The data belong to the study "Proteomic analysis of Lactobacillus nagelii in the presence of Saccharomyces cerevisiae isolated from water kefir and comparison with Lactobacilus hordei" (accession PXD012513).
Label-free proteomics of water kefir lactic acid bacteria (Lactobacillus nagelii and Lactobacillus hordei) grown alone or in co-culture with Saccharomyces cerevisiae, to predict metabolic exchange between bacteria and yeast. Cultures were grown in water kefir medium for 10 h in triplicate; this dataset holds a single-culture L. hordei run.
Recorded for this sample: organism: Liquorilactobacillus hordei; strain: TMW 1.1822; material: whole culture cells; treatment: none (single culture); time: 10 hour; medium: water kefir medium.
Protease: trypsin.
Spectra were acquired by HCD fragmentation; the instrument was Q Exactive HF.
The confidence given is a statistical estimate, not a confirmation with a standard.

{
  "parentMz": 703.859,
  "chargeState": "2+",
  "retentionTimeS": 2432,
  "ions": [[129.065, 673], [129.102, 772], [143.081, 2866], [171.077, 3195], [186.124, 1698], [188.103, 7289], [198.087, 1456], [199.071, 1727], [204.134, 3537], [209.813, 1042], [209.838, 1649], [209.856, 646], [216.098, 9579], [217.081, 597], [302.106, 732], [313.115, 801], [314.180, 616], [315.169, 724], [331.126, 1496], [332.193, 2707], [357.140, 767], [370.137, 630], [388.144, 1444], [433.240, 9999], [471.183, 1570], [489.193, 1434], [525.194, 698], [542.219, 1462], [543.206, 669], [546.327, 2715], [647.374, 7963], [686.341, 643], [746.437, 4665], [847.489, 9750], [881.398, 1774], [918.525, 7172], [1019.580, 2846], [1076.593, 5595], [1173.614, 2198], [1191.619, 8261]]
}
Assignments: y1-H2O+ 129.102 | y2-H2O+ 186.124 | a2+ 188.103 | b2-H2O+ 198.087 | b2-NH3+ 199.071 | y2+ 204.134 | b2+ 216.098 | internal TD 217.081 | b3-H2O+ 313.115 | y3-H2O+ 314.180 | y3-NH3+ 315.169 | b3+ 331.126 | y3+ 332.193 | b4-H2O+ 370.137 | b4+ 388.144 | y4+ 433.240 | b5-H2O+ 471.183 | b5+ 489.193 | b6-H2O+ 542.219 | b6-NH3+ 543.206 | y5+ 546.327 | y6+ 647.374 | y7+ 746.437 | y8+ 847.489 | y9+ 918.525 | y10+ 1019.580 | y11+ 1076.593 | y12-H2O+ 1173.614 | y12+ 1191.619
Best hit: NTDGTATVTITQGK
Confidence in the match: 99%
Modified residues: none | Elemental formula: C57H99N17O24 | Matched intensity: 87% | Bond coverage: 11 of 13 | Protein: Gram-positive cocci surface proteins LPxTG domain-containing protein (BSQ49_09340, A0A3Q8CCV9) | Position in protein: 269-282 | Residues whose order the peaks leave open: N1-T2, G13-K14